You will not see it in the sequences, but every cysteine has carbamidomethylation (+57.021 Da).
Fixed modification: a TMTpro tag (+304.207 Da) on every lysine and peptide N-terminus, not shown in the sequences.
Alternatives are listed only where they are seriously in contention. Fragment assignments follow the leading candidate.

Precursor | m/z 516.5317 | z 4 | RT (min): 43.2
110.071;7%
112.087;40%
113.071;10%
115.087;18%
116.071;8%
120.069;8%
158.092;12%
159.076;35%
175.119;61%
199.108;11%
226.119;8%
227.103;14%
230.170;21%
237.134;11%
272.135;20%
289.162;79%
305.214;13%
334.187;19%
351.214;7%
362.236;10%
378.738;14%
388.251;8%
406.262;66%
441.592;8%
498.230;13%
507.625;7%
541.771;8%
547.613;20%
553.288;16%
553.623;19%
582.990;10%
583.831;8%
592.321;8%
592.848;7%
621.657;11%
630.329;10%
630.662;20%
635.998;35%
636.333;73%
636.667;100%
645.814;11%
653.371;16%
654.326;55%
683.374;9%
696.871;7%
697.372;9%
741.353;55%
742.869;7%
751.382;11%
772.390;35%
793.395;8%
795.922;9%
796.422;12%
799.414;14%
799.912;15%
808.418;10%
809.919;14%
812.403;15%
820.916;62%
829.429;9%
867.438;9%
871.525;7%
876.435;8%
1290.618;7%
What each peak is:
175.119: y1+ +R
289.162: y2+ +N
741.353: y6+
541.771: y9++ +GQR
654.326: y11++ +PQ
829.429: y14++ +PPR
553.288: y14+++
406.262: b1+ +T
378.738: b4++ +PPR
583.831: b8++
441.592: b9+++ +R
592.321: b13+++
158.092: y1-NH3+
272.135: y2-NH3+
498.230: y4-NH3+
1290.618: y11-NH3+
645.814: y11-NH3++
772.390: y13-NH3++
820.916: y14-NH3++
653.371: b9-NH3++
199.108: internal PE-CO
226.119: internal PQ
227.103: internal PE
351.214: internal PPR
112.087: R-NH3 immonium
305.214: whole tag
553.623: y14+++ isotope
First choice: TPPRPQGQRPEPENR [0.99]
Mods: only the fixed ones; Elemental formula: C81[13C]7H144N28[15N]2O27; Calculated monoisotopic mass: 2062.0993 Da; Explained intensity: 53%; Organism: Homo sapiens; Neutral mass: 2062.098 Da; Order taken from the database: P2-R4, P5-Q6, G7-Q8, P10-E13

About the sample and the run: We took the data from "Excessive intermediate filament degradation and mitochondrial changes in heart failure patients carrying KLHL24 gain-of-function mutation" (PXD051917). In terms of species, the sample is from Homo sapiens. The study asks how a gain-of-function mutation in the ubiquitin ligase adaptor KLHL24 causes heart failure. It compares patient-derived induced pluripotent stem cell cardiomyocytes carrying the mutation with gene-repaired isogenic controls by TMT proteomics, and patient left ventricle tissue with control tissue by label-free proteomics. The proteins had been digested by trypsin. Fragmentation was carried out by HCD, with Orbitrap Exploris 480 as the instrument.